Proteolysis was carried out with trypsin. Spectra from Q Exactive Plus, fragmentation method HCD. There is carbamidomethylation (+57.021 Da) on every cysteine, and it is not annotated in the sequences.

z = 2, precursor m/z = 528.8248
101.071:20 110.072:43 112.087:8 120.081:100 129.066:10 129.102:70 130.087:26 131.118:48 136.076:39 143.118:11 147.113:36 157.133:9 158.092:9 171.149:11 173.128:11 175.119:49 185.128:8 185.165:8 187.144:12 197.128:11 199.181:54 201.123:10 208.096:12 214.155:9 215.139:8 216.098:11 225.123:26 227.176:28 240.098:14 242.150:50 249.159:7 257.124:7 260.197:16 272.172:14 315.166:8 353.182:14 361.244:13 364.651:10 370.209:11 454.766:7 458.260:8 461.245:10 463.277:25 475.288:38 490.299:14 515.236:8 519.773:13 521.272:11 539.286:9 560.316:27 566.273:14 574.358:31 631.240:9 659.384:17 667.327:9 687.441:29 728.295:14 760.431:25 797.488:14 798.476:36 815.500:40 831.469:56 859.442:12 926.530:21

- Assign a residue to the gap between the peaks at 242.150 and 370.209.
  The interval measures 128.059 and matches glutamine (Q), residue mass 128.059.

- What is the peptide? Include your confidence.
  IQQLVNTLK
Estimated probability: 99%
Next best: none found

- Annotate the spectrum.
  147.113 y1 +K, 260.197 y2 +L, 361.244 y3 +T, 475.288 y4 +N, 574.358 y5 +V, 687.441 y6 +L, 815.500 y7 +Q, 242.150 b2 +IQ, 370.209 b3 +Q, 129.102 y1-18, 130.087 y1-17, 458.260 y4-17, 797.488 y7-18, 798.476 y7-17, 926.530 y8-17, 463.277 y8-18(2+), 225.123 b2-17, 353.182 b3-17, 214.155 a2, 315.166 int(VNT), 101.071 imm(Q)

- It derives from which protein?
  Disco-interacting protein 2 homolog C (DIP2C, Q9Y2E4), residues 258 to 266.